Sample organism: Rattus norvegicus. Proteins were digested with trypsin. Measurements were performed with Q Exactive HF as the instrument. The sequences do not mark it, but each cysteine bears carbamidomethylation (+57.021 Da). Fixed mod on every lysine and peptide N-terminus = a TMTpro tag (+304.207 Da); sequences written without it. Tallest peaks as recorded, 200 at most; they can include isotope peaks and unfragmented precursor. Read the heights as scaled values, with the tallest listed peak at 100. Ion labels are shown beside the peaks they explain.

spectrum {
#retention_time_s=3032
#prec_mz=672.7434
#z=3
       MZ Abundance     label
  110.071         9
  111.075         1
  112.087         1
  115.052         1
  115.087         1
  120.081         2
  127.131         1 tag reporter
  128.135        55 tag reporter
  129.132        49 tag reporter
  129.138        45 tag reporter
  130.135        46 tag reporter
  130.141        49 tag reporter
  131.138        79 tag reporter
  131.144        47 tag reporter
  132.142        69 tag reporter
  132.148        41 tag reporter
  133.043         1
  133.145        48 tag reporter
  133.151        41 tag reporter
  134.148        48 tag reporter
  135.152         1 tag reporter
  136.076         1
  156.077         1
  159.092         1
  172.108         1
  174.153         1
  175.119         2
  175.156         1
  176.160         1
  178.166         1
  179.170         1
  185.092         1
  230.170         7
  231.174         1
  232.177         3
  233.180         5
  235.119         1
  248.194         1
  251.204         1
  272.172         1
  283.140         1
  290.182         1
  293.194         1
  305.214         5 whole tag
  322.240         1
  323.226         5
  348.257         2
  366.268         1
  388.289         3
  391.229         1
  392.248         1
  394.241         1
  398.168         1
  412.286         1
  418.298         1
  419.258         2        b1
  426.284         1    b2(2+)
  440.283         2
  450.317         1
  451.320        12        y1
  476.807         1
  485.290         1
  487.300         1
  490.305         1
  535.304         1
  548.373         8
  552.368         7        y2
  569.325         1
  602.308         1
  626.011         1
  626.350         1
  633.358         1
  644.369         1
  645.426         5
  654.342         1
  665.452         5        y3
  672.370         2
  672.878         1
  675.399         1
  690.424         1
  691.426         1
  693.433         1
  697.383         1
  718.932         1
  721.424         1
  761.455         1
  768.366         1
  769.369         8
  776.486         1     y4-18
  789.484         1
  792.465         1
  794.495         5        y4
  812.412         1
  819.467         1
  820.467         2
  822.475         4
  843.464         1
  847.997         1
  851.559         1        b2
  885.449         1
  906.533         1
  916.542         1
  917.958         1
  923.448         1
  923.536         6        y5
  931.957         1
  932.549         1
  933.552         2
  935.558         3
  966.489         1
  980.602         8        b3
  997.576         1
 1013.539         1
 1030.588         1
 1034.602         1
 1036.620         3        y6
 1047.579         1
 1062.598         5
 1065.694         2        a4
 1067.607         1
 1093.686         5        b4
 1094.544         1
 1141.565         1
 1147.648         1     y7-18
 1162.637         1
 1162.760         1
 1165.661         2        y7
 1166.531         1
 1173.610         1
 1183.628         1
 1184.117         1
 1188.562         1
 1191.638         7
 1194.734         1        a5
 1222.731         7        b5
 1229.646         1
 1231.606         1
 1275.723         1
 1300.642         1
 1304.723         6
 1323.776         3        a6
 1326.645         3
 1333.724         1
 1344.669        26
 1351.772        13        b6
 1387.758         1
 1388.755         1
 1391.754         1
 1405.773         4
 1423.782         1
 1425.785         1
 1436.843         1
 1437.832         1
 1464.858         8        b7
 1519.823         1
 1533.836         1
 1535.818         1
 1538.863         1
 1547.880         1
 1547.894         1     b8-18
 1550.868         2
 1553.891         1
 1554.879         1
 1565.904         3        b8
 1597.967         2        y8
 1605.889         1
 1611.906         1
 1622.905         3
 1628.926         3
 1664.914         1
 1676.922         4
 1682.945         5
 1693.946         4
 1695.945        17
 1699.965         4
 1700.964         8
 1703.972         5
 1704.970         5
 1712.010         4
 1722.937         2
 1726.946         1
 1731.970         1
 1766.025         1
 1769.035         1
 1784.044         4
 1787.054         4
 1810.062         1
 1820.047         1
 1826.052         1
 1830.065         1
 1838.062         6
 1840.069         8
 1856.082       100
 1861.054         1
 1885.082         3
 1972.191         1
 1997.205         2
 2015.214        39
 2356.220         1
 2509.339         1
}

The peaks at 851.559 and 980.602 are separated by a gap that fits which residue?
The interval measures 129.043 and matches glutamate (E), residue mass 129.043.

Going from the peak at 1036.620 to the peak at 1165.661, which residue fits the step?
The residue matching the gap of 129.041 is glutamate (E), residue mass 129.043.

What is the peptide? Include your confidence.
NKEIEELTK - almost certain, 99%